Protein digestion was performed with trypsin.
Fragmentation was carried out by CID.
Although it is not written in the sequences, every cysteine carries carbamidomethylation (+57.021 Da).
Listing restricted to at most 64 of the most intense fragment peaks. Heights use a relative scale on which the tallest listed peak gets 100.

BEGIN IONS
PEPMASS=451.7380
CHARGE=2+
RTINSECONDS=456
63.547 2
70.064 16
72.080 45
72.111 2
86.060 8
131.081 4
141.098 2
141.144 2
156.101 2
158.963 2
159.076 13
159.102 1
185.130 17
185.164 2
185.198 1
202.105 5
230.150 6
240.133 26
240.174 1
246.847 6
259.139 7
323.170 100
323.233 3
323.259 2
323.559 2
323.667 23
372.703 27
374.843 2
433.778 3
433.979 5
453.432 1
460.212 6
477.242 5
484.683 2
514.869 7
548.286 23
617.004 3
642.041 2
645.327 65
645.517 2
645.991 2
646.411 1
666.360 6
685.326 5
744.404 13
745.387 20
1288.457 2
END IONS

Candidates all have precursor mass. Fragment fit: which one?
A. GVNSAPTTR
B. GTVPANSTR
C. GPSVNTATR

Choice B, GTVPANSTR.

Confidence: 0.98
Interpreted peaks: 477.242 (y4) | 548.286 (y5) | 645.327 (y6) | 323.170 (y6²⁺) | 744.404 (y7) | 372.703 (y7²⁺) | 159.076 (b2) | 259.139 (y2-NH3) | 460.212 (y4-NH3) | 240.133 (b3-H2O) | 131.081 (a2) | 230.150 (a3) | 70.064 (imm. P) | 72.080 (imm. V)